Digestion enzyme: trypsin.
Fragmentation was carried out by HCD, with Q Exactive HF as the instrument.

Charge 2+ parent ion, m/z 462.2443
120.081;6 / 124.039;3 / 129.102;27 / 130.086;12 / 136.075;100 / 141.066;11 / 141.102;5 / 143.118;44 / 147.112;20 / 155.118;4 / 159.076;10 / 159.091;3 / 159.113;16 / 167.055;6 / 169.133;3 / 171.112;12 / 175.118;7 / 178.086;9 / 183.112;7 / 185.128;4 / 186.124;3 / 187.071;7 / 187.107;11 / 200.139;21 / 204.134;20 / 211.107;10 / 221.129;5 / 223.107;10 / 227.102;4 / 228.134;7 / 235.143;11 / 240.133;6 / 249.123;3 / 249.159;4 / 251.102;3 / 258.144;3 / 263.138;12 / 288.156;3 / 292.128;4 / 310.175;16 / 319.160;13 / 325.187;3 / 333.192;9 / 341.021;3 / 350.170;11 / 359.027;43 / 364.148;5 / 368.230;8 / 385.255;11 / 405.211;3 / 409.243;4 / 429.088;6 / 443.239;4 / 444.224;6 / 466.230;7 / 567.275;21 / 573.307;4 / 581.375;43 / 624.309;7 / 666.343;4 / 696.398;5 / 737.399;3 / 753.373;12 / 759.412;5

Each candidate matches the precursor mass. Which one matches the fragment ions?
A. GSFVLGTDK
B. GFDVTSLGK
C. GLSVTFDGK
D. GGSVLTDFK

Choose C, GLSVTFDGK.

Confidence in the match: 99%
Ion assignments: F immonium (120.08), y1-H2O (129.10), y1-NH3 (130.09), a2 (143.12), y1 (147.11), b2 (171.11), y2-H2O (186.12), y2-NH3 (187.11), y2 (204.13), b3-H2O (240.13), b3 (258.14), SVT internal (288.16), y3 (319.16), TFD internal (364.15), y4 (466.23), y5 (567.28), y6 (666.34), y7 (753.37)